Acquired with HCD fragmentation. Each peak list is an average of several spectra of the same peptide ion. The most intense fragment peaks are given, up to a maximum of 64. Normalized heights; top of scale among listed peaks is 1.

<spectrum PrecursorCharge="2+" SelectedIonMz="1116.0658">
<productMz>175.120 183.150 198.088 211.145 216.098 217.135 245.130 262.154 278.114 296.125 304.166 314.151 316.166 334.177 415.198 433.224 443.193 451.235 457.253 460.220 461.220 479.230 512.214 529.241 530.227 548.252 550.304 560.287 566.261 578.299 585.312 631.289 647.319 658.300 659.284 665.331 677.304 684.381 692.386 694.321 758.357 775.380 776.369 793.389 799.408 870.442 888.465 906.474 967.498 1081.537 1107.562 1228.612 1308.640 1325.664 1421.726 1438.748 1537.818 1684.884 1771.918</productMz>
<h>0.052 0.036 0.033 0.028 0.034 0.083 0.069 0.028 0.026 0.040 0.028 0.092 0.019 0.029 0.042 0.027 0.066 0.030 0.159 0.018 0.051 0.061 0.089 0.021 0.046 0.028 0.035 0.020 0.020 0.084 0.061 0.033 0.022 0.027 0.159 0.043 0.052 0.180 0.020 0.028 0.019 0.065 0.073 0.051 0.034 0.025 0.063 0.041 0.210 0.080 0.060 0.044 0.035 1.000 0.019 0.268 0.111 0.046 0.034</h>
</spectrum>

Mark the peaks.
175.120 → y_1 +R
457.253 → y_4 +PNA
585.312 → y_5 +Q
684.381 → y_6 +V
799.408 → y_7 +D
870.442 → y_8 +A
967.498 → y_9 +P
1081.537 → y_10 +N
1228.612 → y_11 +F
1325.664 → y_12 +P
1438.748 → y_13 +L
1537.818 → y_14 +V
1684.884 → y_15 +F
1771.918 → y_16 +S
216.098 → b_2 +QS
460.220 → b_4 +PF
694.321 → b_6 +SF
793.389 → b_7 +V
906.474 → b_8 +L
1308.640 → y_12-NH3
1421.726 → y_13-NH3
198.088 → b_2-H2O
296.125 → b_3-NH3
443.193 → b_4-NH3
529.241 → b_5-H2O
530.227 → b_5-NH3
775.380 → b_7-H2O
776.369 → b_7-NH3
888.465 → b_8-H2O
1107.562 → prec-NH3(2+)
183.150 → internal LP-CO
211.145 → internal LP
217.135 → internal PF-CO
245.130 → internal PF
316.166 → internal SFV-H2O
334.177 → internal SFV
479.230 → internal PFSF
578.299 → internal PFSFV

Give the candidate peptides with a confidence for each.
QSPFSFVLPFNPADVQPNAR
ID confidence: very strong, 99%